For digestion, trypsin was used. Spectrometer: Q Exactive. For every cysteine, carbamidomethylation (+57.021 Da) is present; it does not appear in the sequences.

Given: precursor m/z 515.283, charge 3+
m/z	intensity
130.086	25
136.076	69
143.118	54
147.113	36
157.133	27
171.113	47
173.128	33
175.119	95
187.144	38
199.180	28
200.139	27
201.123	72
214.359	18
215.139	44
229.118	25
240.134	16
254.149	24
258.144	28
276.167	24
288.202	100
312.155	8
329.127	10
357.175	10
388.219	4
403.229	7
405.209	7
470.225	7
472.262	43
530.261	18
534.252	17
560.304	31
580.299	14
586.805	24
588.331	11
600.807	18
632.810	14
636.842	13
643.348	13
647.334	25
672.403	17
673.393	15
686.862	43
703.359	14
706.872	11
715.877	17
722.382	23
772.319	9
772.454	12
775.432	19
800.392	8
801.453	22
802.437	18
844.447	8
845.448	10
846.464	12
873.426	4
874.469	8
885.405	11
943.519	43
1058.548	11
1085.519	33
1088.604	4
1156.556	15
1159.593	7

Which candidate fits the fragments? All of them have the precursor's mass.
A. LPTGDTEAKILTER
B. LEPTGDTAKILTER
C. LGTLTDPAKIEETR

C, that is, LGTLTDPAKIEETR.

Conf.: very strong
Ion assignments: y1 = 175.12; y2 = 276.17; y3 = 405.21; y4 = 534.25; y5 = 647.33; y6 = 775.43; y6^2 = 388.22; y7 = 846.46; y8 = 943.52; y8^2 = 472.26; y9 = 1058.55; y10 = 1159.59; y10^2 = 580.30; y11^2 = 636.84; y13^2 = 715.88; b2 = 171.11; y13-18^2 = 706.87; b3-18 = 254.15; a2 = 143.12